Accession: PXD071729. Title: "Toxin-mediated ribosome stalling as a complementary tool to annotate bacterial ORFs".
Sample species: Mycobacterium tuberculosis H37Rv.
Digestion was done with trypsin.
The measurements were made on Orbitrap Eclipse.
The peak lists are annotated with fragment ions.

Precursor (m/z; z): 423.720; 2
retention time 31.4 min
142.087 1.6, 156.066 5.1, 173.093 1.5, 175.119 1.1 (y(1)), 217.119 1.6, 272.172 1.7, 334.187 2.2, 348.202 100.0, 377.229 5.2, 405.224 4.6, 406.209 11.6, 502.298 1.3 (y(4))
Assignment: DTQVLDR
Posterior probability: 90%
Intensity explained: 2%
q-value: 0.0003
Protein: DNA translocase FtsK (ftsK, P9WNA3)
Position in protein: 330-336
Observed mass: 845.425 Da